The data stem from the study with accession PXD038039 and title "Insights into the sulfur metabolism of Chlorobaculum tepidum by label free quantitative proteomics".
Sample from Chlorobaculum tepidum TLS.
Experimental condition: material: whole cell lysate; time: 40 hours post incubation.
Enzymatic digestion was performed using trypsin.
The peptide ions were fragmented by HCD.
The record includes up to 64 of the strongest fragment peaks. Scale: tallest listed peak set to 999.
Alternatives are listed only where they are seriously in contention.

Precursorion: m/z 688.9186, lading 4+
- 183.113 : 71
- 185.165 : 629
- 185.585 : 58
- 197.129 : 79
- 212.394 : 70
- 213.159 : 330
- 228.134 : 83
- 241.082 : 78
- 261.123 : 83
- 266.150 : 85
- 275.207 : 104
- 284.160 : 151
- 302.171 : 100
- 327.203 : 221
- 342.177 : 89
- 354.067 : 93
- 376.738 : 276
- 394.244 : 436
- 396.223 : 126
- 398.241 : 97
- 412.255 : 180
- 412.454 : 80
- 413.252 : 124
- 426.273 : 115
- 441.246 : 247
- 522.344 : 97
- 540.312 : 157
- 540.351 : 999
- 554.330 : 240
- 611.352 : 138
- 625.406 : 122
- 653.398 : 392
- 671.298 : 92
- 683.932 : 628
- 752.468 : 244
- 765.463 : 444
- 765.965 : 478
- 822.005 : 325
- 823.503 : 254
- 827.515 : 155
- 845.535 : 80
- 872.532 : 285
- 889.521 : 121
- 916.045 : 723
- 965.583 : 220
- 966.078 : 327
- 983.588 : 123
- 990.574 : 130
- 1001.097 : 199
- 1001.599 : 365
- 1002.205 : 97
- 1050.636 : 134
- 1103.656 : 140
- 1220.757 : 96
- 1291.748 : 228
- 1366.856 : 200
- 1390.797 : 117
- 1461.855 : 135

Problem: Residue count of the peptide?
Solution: 27 residues long.

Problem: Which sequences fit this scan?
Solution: IVGGVGAVVAVSTLYPVVRYIVPPAKK
Certainty: firm

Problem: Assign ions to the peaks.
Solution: 275.207 (y2+) | 540.351 (y5+) | 1366.856 (y12+) | 683.932 (y12++) | 765.463 (y13++) | 822.005 (y14++) | 872.532 (y15++) | 916.045 (y16++) | 965.583 (y17++) | 1050.636 (y19++) | 213.159 (b2+) | 327.203 (b4+) | 426.273 (b5+) | 554.330 (b7+) | 653.398 (b8+) | 752.468 (b9+) | 823.503 (b10+) | 185.165 (a2+) | 625.406 (a8+) | 197.129 (int PV) | 228.134 (int VGA) | 261.123 (int YP) | 266.150 (int PPA) | 284.160 (int STL-H2O) | 302.171 (int STL) | 394.244 (int PPAK) | 765.965 (y13++ isotope) | 966.078 (y17++ isotope)

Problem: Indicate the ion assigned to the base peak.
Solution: m/z 540.351 is identified as y5+, representing the last 5 residues (PPAKK), charge 1+.

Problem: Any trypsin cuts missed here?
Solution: missed=2; after R19 and K26.

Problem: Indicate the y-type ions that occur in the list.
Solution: y2, y5, y12, y13, y14, y15, y16, y17 and y19.